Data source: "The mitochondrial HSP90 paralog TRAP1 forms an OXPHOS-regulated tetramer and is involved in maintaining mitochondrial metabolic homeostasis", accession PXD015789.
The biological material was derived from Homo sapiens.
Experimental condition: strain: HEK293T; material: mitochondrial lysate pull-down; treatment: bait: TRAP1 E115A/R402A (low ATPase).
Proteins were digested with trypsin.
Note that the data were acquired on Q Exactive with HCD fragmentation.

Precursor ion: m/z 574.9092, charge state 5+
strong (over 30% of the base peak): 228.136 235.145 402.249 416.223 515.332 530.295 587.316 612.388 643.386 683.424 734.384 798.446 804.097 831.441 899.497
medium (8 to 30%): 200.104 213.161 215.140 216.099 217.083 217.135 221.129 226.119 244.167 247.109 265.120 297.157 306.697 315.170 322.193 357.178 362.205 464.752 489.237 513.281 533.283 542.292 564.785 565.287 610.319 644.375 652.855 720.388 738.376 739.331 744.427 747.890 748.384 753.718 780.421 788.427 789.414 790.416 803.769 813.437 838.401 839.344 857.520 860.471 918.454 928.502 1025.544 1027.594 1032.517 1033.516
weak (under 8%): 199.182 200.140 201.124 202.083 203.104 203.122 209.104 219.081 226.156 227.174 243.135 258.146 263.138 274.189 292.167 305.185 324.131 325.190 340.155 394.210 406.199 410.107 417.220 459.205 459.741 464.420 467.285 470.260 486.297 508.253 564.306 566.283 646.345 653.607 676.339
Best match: YVAQAHDKPRYTLHYKTDAPLNIR, 0.90
Modifications: none
Chemical formula: C130H200N38O36
Theoretical neutral mass: 2869.4987 Da
Precursor error: +3.8 ppm
Intensity explained: 29%
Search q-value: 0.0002
Protein's organism: Homo sapiens
Measured neutral mass: 2869.510 Da
Fragment ions: 235.145 is a2, 263.138 is b2, 306.697 is y5^2+, 324.131 is internal AHD, 325.190 is internal PLN, 402.249 is y3, 515.332 is y4, 587.316 is y10-17^2+, 612.388 is y5, 683.424 is y6, 753.718 is b19^3+, 798.446 is y7, 803.769 is y20^3+, 899.497 is y8, 1027.594 is y9